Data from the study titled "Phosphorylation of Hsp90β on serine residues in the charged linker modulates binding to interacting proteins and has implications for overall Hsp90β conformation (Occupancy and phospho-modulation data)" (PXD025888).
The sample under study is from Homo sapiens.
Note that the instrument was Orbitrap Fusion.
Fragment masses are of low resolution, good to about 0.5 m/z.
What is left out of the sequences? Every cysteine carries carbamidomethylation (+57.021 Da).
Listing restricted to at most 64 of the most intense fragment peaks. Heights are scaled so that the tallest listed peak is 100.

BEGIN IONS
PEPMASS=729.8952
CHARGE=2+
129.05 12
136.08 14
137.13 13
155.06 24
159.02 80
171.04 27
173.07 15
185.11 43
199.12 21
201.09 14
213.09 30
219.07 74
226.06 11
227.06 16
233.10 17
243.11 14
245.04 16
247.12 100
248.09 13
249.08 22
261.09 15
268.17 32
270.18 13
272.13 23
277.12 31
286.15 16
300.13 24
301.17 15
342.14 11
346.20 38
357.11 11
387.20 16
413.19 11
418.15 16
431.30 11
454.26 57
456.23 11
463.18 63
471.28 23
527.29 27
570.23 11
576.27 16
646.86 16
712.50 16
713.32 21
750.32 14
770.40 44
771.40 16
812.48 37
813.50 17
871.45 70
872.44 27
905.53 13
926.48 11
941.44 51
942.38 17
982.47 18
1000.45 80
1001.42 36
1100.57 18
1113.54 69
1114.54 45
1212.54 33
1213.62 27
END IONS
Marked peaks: y1 +R(+10) at 185.11; y2 +T at 286.15; y4 +GI at 456.23; y5 +A at 527.29; y7 +GE at 713.32; y7 2+ at 357.11; y8 +G at 770.40; y9 +T at 871.45; y10 +E at 1000.45; y11 +L at 1113.54; y12 +V at 1212.54; b2 +FV at 247.12; b3 +V at 346.20; y2-H2O at 268.17; y10-H2O at 982.47; b5-H2O at 570.23; a2 at 219.07; a4 at 431.30; y8 iso1 at 771.40; y9 iso1 at 872.44; y10 iso1 at 1001.42; y11 iso1 at 1114.54; y12 iso1 at 1213.62
Sequence: FVVLETGGEAGITR(+10) (prob. 0.99)
Modifications: a heavy SILAC label on R14
Matched intensity: 49%
Organism: Homo sapiens
Order not shown by the fragments: F1-V2, G8-E9, G11-I12